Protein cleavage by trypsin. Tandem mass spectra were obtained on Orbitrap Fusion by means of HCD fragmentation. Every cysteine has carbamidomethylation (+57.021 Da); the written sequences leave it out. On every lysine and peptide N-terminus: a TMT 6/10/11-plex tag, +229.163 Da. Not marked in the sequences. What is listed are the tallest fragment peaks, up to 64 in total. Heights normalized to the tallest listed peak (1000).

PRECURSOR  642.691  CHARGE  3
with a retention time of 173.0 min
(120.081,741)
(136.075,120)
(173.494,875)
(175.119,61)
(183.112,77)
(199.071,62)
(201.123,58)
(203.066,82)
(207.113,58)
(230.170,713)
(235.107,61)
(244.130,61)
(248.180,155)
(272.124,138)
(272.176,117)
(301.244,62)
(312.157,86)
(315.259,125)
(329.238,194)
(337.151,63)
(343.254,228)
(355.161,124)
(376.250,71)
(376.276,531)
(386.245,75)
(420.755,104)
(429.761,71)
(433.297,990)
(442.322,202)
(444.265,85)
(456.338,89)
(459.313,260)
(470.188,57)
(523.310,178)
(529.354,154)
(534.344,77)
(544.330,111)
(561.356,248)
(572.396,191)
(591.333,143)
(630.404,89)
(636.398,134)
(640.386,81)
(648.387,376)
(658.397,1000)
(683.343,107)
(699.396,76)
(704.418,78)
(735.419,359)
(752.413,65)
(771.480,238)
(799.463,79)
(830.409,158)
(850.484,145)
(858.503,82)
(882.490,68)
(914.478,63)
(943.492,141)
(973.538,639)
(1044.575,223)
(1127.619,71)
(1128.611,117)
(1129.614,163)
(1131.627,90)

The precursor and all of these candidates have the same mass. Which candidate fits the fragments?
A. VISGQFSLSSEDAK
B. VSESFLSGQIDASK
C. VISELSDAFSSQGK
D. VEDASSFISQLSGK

C

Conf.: high, 99%
Identified fragments:
| m/z | ion |
|---|---|
| 120.081 | imm. F |
| 183.112 | internal IS-H2O |
| 201.123 | internal IS |
| 203.066 | internal SD |
| 207.113 | internal FS-CO |
| 230.170 | cleaved tag |
| 235.107 | internal FS |
| 301.244 | a1 |
| 329.238 | b1 |
| 376.276 | y1 |
| 433.297 | y2 |
| 442.322 | b2 |
| 529.354 | b3 |
| 544.330 | y3-NH3 |
| 561.356 | y3 |
| 630.404 | a4 |
| 640.386 | b4-H2O |
| 648.387 | y4 |
| 658.397 | b4 |
| 735.419 | y5 |
| 771.480 | b5 |
| 882.490 | y6 |
| 973.538 | b7 |
| 1044.575 | b8 |